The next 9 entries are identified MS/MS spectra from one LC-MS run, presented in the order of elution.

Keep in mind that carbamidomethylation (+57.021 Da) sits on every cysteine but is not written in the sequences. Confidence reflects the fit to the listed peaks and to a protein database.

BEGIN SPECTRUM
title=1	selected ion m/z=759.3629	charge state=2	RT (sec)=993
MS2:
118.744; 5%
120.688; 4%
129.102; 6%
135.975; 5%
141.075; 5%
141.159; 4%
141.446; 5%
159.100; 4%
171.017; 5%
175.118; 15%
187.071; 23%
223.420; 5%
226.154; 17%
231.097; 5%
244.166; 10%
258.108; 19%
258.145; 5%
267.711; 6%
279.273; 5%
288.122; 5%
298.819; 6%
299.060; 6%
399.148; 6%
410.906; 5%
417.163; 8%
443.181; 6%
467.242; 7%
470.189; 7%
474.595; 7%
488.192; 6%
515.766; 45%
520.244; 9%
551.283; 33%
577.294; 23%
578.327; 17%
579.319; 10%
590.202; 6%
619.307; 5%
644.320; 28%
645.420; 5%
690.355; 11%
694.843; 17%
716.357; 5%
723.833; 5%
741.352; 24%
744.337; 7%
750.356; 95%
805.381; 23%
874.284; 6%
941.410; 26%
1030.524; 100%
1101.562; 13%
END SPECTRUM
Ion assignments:
1030.524 y(10)+
750.356 precursor-H2O++
515.766 y(10)++
551.283 y(11)++
644.320 y(13)++
187.071 int. GE
805.381 y(8)+
258.108 int. GEA
694.843 y(14)++
226.154 int. PK
175.118 y(1)+
1101.562 y(11)+
690.355 y(7)+
520.244 y(5)+
417.163 b(4)+
467.242 y(9)++
470.189 b(5)-H2O+
488.192 b(5)+
399.148 b(4)-H2O+
619.307 y(6)+
231.097 b(2)+
288.122 b(3)+
Best match: ETGEAPKDAVNGSSR
Confidence in the match: 99%
Bond coverage: 11 of 14 | Protein match: Uncharacterized protein (AXG93_399s1250, A0A176WL04)

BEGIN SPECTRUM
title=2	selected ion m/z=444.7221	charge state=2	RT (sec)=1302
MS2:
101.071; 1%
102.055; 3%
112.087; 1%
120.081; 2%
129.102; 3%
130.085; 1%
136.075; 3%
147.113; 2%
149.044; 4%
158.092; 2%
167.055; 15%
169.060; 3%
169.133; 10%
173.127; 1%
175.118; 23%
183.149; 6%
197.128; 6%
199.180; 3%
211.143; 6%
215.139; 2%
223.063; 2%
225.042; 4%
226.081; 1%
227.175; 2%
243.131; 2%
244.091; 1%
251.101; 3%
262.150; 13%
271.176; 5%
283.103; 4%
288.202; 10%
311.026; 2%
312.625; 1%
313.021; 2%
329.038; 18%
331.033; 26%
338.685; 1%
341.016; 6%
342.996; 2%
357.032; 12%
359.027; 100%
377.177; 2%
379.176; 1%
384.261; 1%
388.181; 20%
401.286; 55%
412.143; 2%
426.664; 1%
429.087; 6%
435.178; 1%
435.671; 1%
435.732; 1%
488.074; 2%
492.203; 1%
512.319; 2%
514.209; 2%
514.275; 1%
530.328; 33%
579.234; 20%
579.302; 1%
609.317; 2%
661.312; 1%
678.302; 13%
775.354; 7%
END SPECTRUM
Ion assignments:
175.118 y(1)+
388.181 y(7)++
579.234 y(5)+
678.302 y(6)+
262.150 y(2)+
775.354 y(7)+
211.143 b(2)+
183.149 a(2)+
377.177 y(3)+
158.092 y(1)-NH3+
514.209 int. PVSDD
112.087 imm. R-NH3
492.203 y(4)+
379.176 y(7)-H2O++
Best match: LPVSDDSR
Confidence in the match: 90%
Bond coverage: 7 of 7

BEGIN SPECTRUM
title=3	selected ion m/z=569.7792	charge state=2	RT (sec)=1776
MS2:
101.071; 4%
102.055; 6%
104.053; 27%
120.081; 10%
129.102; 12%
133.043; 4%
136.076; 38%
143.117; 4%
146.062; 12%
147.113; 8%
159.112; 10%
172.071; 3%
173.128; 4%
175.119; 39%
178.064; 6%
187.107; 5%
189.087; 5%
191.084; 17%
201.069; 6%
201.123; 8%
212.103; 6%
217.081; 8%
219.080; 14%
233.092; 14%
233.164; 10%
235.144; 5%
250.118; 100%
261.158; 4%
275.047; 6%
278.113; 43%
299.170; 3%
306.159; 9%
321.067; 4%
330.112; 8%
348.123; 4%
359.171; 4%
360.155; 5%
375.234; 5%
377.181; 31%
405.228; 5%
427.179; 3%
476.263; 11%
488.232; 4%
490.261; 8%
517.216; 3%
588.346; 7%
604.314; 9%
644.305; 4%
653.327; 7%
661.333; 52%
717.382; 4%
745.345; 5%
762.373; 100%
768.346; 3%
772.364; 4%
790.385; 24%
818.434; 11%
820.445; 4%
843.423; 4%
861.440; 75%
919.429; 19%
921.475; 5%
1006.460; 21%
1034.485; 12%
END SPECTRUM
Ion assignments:
250.118 a(2)+
762.373 y(7)+
861.440 y(8)+
278.113 b(2)+
175.119 y(1)+
136.076 imm. Y
377.181 b(3)+
490.261 y(4)+
201.123 int. VT
360.155 b(3)-NH3+
745.345 y(7)-NH3+
644.305 y(6)-NH3+
173.128 int. VT-CO
359.171 b(3)-H2O+
843.423 y(8)-H2O+
172.071 int. GN
Best match: NYVTGNTVDR
Confidence in the match: 99%
Bond coverage: 4 of 9 | Protein match: Elongation factor P (AXG93_3158s1010, A0A176VM00)

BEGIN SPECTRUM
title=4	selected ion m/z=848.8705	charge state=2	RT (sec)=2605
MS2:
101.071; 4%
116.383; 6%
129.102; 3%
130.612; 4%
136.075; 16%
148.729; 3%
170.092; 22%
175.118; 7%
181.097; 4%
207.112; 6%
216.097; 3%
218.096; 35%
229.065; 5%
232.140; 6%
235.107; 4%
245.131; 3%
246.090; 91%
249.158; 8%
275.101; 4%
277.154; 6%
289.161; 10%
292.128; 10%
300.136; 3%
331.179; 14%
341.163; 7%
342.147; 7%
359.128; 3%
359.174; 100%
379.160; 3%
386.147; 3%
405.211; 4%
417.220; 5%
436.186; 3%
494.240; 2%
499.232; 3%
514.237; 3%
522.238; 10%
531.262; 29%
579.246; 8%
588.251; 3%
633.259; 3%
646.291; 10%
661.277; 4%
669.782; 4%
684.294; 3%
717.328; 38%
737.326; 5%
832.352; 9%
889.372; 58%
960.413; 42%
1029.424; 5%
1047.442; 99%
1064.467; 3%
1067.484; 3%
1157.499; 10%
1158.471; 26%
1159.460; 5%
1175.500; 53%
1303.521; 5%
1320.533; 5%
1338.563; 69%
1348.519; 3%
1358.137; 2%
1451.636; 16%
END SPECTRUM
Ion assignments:
359.174 b(3)+
1047.442 y(11)+
246.090 b(2)+
1338.563 y(13)+
889.372 y(9)+
1175.500 y(12)+
960.413 y(10)+
717.328 y(7)+
218.096 a(2)+
531.262 y(5)+
1158.471 y(12)-NH3+
136.075 imm. Y
1451.636 y(14)+
331.179 a(3)+
289.161 y(3)+
522.238 b(4)+
292.128 int. YQ
646.291 y(6)+
1157.499 y(12)-H2O+
832.352 y(8)+
579.246 y(12)-H2O++
249.158 int. LY-CO
341.163 b(3)-H2O+
342.147 b(3)-NH3+
175.118 y(1)+
232.140 y(2)+
277.154 int. LY
417.220 y(4)+
737.326 b(6)+
1029.424 y(11)-H2O+
229.065 b(2)-NH3+
669.782 y(13)++
405.211 int. LYQ
661.277 y(13)-NH3++
101.071 imm. Q
514.237 y(5)-NH3+
245.131 int. ML
588.251 y(12)++
436.186 y(9)-H2O++
379.160 int. YQS
216.097 int. QS
494.240 a(4)+
Best match: NMLYQSAGDADNQGGR
Confidence in the match: 99%
Bond coverage: 14 of 15 | Protein match: Helicase ATP-binding domain-containing protein (AXG93_4316s1000, A0A176VRR5)

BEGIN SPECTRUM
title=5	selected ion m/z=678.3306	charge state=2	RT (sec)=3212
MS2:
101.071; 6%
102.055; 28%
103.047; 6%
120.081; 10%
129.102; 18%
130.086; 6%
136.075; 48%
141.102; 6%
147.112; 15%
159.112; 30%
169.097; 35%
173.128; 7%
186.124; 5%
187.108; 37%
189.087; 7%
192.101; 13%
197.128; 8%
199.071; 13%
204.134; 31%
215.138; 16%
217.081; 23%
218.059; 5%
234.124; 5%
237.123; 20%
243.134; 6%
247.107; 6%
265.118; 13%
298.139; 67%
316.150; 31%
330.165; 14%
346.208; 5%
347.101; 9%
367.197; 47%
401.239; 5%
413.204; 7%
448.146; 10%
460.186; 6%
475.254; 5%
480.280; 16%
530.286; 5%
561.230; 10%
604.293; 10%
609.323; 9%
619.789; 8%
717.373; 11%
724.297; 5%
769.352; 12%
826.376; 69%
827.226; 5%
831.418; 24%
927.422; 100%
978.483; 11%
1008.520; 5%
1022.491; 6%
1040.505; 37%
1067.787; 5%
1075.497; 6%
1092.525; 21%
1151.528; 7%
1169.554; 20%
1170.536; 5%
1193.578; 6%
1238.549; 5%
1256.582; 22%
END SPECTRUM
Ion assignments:
927.422 y(8)+
826.376 y(7)+
298.139 b(3)-H2O+
136.075 imm. Y
367.197 y(3)+
187.108 b(2)+
1040.505 y(9)+
169.097 b(2)-H2O+
204.134 y(2)+
316.150 b(3)+
159.112 a(2)+
102.055 imm. E
217.081 int. SE
1256.582 y(11)+
1169.554 y(10)+
129.102 y(1)-H2O+
480.280 y(4)+
215.138 int. LT
147.112 y(1)+
330.165 int. SEL
199.071 int. SE-H2O
769.352 y(6)+
448.146 int. TGCE
609.323 y(5)+
347.101 int. GCE
197.128 int. LT-H2O
619.789 y(11)-H2O++
1151.528 y(10)-H2O+
189.087 int. SE-CO
1022.491 y(9)-H2O+
130.086 y(1)-NH3+
243.134 int. EL
460.186 int. GCEI
530.286 b(5)+
218.059 int. GC
186.124 y(2)-H2O+
Best match: VSELTGCEIYGK
Confidence in the match: 99%
Bond coverage: 11 of 11

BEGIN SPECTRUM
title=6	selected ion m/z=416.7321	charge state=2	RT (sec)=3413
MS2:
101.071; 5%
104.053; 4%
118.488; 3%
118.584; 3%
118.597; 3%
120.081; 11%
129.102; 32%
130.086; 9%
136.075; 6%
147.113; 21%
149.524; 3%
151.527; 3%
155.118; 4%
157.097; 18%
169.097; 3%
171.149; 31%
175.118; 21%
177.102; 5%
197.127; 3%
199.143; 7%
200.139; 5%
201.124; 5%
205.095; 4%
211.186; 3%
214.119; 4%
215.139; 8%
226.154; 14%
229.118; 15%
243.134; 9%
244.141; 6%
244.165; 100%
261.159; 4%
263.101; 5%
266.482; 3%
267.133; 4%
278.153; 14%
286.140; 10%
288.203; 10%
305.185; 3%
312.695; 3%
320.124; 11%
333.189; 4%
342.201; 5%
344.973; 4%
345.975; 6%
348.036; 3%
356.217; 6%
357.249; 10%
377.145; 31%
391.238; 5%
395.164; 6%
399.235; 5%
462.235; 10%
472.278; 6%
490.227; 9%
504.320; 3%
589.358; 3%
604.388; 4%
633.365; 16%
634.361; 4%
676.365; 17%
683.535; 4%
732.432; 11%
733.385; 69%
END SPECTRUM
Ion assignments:
244.165 y(2)+
733.385 y(7)+
129.102 a(2)+
377.145 int. GGFD
147.113 y(1)+
157.097 b(2)+
676.365 y(6)+
229.118 int. DI
226.154 y(2)-H2O+
320.124 int. GFD
120.081 imm. F
357.249 y(3)+
130.086 y(1)-NH3+
472.278 y(4)+
201.124 int. DI-CO
177.102 int. GF-CO
263.101 int. FD
205.095 int. GF
214.119 b(3)+
Best match: VGGFDIPK
Confidence in the match: 99%
Bond coverage: 7 of 7

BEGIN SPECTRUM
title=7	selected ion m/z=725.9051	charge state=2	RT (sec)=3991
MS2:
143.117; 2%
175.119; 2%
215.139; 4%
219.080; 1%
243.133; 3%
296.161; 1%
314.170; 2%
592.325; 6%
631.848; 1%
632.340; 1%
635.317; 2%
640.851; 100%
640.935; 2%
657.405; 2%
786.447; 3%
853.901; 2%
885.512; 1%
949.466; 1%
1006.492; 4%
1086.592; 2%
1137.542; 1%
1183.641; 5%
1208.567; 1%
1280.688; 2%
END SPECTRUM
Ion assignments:
640.851 y(12)++
592.325 y(11)++
1183.641 y(11)+
786.447 y(7)+
1086.592 y(10)+
1280.688 y(12)+
175.119 y(1)+
657.405 y(6)+
143.117 a(2)+
631.848 y(12)-H2O++
632.340 y(12)-NH3++
885.512 y(8)+
Best match: AVPPSNVEAVQALR
Confidence in the match: 99%
Bond coverage: 7 of 13

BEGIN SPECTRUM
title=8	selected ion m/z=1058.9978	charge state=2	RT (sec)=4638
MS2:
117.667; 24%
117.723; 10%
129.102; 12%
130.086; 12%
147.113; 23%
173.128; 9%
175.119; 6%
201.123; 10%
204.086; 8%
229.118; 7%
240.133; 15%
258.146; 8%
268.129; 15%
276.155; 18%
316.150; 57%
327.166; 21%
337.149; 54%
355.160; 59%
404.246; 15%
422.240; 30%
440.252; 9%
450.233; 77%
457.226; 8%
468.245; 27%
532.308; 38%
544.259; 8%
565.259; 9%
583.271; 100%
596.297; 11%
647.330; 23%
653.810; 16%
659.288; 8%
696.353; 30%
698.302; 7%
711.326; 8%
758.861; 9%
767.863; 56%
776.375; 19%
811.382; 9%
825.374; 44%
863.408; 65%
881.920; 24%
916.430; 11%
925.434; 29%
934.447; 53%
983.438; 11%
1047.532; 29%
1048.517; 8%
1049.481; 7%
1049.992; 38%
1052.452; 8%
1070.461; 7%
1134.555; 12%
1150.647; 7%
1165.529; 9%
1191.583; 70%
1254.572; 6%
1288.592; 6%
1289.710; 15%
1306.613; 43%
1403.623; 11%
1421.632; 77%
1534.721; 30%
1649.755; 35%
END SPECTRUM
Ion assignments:
583.271 b(6)+
450.233 b(5)-H2O+
1421.632 y(13)+
1191.583 y(11)+
863.408 y(7)+
355.160 b(4)+
316.150 int. SLD
767.863 y(14)++
337.149 b(4)-H2O+
934.447 y(8)+
825.374 y(15)++
1306.613 y(12)+
1049.992 precursor-H2O++
532.308 y(4)+
1649.755 y(15)+
1534.721 y(14)+
696.353 b(7)+
1047.532 y(9)+
925.434 y(17)++
468.245 b(5)+
881.920 y(16)++
147.113 y(1)+
647.330 y(5)+
327.166 a(4)+
776.375 y(6)+
276.155 y(2)+
653.810 y(12)++
240.133 a(3)+
404.246 y(3)+
268.129 b(3)+
130.086 y(1)-NH3+
1134.555 y(10)+
129.102 y(1)-H2O+
596.297 y(11)++
916.430 y(8)-H2O+
983.438 b(10)+
1403.623 y(13)-H2O+
201.123 int. SL
440.252 a(5)+
173.128 int. SL-CO
758.861 y(14)-H2O++
565.259 b(6)-H2O+
1165.529 b(12)-H2O+
811.382 b(8)+
457.226 int. LDLD
711.326 y(13)++
258.146 y(2)-H2O+
1052.452 b(11)-H2O+
1070.461 b(11)+
229.118 int. LD
1288.592 y(12)-H2O+
1254.572 b(13)+
Best match: (pyro)-QGVSLDLDDGSLASEDQKEK
Confidence in the match: 99%
Bond coverage: 17 of 19

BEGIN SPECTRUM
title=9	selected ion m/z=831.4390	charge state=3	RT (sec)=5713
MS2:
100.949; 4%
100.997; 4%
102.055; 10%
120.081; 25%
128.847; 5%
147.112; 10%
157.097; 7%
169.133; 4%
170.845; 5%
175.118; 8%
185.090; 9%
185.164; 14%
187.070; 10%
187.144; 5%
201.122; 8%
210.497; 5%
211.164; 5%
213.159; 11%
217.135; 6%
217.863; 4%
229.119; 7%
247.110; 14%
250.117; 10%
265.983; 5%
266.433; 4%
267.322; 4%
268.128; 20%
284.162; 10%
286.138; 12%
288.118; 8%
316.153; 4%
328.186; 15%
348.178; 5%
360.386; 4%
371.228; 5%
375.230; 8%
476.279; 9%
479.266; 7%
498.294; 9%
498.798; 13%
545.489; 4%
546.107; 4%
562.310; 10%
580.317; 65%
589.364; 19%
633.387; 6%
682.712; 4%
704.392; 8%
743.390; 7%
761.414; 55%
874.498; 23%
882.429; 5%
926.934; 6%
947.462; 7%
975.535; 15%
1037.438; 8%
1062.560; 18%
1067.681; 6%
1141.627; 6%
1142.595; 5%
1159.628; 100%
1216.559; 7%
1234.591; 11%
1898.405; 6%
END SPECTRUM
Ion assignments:
1159.628 y(11)+
580.317 y(11)++
761.414 y(7)+
120.081 imm. F
874.498 y(8)+
268.128 int. GEV-H2O
589.364 y(5)+
328.186 b(3)+
975.535 y(9)+
185.164 a(2)+
286.138 int. GEV
1234.591 b(12)+
213.159 b(2)+
284.162 int. VPS
102.055 imm. E
187.070 int. GE
185.090 int. PS
476.279 y(4)+
375.230 y(3)+
704.392 y(6)+
288.118 int. TGE
201.122 int. LS
175.118 y(1)+
229.119 int. LD
157.097 int. PS-CO
743.390 b(7)+
479.266 y(9)-H2O++
1141.627 y(11)-H2O+
1142.595 y(11)-NH3+
Best match: VLDLSTNGFTGEVPSTLGDLTSLR
Confidence in the match: 90%
Bond coverage: 13 of 23 | Protein match: Uncharacterized protein (AXG93_1864s1120, A0A176WR33)

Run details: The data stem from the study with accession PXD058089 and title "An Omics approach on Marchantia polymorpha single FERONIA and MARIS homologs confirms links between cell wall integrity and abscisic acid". The sample is from Marchantia polymorpha. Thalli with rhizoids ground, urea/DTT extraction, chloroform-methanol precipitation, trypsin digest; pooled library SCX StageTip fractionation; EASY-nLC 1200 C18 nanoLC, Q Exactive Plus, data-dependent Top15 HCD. Conditions of this sample: run type: fraction series; material: thallus with rhizoids; pooled conditions: Tak-1, Tak-2, Mpfer-1, Mpmri-1; extract: strong cation exchange fractionation; fraction: SCX fraction 5. The proteins were cleaved with trypsin. Instrument used: Q Exactive Plus. Fragmentation used: HCD.